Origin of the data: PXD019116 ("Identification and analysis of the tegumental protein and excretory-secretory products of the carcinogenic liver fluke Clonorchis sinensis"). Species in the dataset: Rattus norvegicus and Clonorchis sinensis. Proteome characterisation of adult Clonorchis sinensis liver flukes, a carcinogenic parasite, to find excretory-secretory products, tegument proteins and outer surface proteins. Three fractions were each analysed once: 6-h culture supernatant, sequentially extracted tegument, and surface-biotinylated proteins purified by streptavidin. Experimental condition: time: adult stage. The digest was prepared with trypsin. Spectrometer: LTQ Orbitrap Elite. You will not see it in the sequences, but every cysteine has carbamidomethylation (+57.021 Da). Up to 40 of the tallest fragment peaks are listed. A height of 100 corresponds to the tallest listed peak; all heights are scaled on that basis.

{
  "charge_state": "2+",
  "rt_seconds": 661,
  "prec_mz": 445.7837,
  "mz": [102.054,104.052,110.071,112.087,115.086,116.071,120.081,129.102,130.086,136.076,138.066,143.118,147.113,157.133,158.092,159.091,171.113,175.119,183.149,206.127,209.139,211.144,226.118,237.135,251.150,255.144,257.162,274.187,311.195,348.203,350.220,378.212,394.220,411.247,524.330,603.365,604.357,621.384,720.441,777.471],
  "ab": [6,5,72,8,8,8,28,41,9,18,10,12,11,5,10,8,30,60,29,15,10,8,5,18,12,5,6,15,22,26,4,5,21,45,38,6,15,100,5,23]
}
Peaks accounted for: 175.119 = y1+ | 274.187 = y2+ | 411.247 = y3+ | 524.330 = y4+ | 621.384 = y5+ | 311.195 = y5++ | 777.471 = y7+ | 171.113 = b2+ | 158.092 = y1-NH3+ | 257.162 = y2-NH3+ | 394.220 = y3-NH3+ | 604.357 = y5-NH3+ | 143.118 = a2+ | 183.149 = internal PL-CO | 209.139 = internal HV-CO | 211.144 = internal PL | 237.135 = internal HV | 251.150 = internal LH | 348.203 = internal PLH | 350.220 = internal LHV | 110.071 = imm H | 112.087 = imm R-NH3
Sequence: LGVPLHVR
Assignment confidence: confident, 99%
Chemical formula: C41H71N13O9
Mass error: +3.5 ppm
Explained intensity: 75%
Protein: Cytochrome b-c1 complex subunit Rieske, mitochondrial (CSKR_108053, A0A8T1M632)
Protein positions: 65-72
Neutral mass: 889.553 Da
Residues whose order the peaks leave open: none